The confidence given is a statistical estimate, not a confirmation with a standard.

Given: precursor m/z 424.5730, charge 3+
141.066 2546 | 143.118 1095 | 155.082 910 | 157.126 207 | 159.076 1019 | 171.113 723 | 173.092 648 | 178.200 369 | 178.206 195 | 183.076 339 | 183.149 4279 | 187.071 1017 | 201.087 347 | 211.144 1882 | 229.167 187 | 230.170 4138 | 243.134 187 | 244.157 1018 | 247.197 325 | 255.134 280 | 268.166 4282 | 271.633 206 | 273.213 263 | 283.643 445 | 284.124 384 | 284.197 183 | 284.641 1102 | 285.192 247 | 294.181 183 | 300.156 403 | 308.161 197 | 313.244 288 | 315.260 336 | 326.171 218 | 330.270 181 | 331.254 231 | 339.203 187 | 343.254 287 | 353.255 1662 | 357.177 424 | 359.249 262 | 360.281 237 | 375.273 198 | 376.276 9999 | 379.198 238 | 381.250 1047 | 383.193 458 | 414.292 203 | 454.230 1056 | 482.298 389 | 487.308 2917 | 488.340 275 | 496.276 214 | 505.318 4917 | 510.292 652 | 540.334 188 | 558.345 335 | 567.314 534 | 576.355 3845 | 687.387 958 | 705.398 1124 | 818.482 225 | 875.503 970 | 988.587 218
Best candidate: ADPLGLEAEK(tmt)
Confidence: very strong, 99%
Other contenders: none in contention
Mass error: -0.0 ppm
Share of listed intensity explained: 80%
Backbone bonds with an ion: 8 of 9
Source protein: Cytosolic 10-formyltetrahydrofolate dehydrogenase (Aldh1l1, Q8R0Y6)
Position in protein: 39-48
Residues the ladder does not order: A1-D2
Peak annotations: 376.276 y1 +K(tmt) | 505.318 y2 +E | 576.355 y3 +A | 705.398 y4 +E | 818.482 y5 +L | 875.503 y6 +G | 988.587 y7 +L | 187.071 b2 +AD | 284.124 b3 +P | 454.230 b5 +LG | 567.314 b6 +L | 359.249 y1-17 | 487.308 y2-18 | 244.157 y2-18(2+) | 558.345 y3-18 | 687.387 y4-18 | 379.198 b4-18 | 159.076 a2 | 143.118 int. LG-28 | 171.113 int. LG | 173.092 int. EA-28 | 183.076 int. EA-18 | 183.149 int. PL-28 | 201.087 int. EA | 211.144 int. PL | 243.134 int. LE | 268.166 int. PLG | 284.197 int. LGL | 300.156 int. GLE | 326.171 int. DPL | 381.250 int. PLGL | 383.193 int. DPLG | 510.292 int. PLGLE | 230.170 whole tag

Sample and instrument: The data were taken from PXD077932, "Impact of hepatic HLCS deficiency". Source species: Mus musculus. Experimental condition: run type: fraction series; material: liver; genotype: Hlcs floxed; time: 24 h fasted; tmt mix: eGFP-injected control and iCre-injected Hlcs liver knockout; fraction: 8. The protease used was trypsin. Instrument used: Orbitrap Fusion Lumos. Fragmentation used: HCD.